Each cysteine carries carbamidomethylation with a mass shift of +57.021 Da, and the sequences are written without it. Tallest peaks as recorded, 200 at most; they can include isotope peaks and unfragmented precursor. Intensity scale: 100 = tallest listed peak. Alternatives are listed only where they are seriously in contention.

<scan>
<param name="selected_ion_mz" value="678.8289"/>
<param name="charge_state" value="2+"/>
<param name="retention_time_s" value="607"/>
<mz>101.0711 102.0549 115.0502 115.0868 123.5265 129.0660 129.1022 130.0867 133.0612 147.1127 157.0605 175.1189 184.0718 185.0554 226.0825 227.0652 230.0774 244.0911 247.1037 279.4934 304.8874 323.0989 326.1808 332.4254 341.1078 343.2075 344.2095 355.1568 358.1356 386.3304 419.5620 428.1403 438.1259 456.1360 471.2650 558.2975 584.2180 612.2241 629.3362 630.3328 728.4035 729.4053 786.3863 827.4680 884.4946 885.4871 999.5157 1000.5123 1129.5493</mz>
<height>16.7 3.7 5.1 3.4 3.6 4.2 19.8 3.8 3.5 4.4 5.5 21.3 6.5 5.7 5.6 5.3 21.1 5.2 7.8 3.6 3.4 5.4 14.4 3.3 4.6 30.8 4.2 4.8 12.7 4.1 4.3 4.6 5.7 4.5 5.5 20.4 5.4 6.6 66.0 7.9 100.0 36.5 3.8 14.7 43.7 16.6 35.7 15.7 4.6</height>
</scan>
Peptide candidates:
1. NN(deam)QDGVVASQPAR - 90%
2. N(deam)NQDGVVASQPAR - 10%
These differ only in where the modification sits.
PTMs: deamidation on N2 | Elemental formula: C54H89N19O22 | Calculated mass: 1355.6430 Da | Mass error: +0.2 ppm | Source protein: Synaptosomal-associated protein 25 (SNAP25, P60880) | Location: 107-119 | Measured neutral mass: 1355.643 Da | Order taken from the database: N1-N2, P11-A12
Fragment matches, assuming the first: 728.4035 -> y7+; 629.3362 -> y6+; 884.4946 -> y9+; 729.4053 -> y7+ 13C; 999.5157 -> y10+; 343.2075 -> y3+; 175.1189 -> y1+; 230.0774 -> b2+; 558.2975 -> y5+; 101.0711 -> immonium Q; 1000.5123 -> y10+ 13C; 827.4680 -> y8+; 326.1808 -> y3-NH3+; 358.1356 -> b3+; 612.2241 -> b6-NH3+; 471.2650 -> y4+; 244.0911 -> int. N(deam)Q; 341.1078 -> b3-NH3+; 456.1360 -> b4-NH3+; 344.2095 -> y3+ 13C

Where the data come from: The sample under study is from Homo sapiens. Sample conditions: run type: fraction series; material: post-mortem brain tissue; clinical group: dementia; fraction: ERLIC fraction 15. Acquired with HCD fragmentation.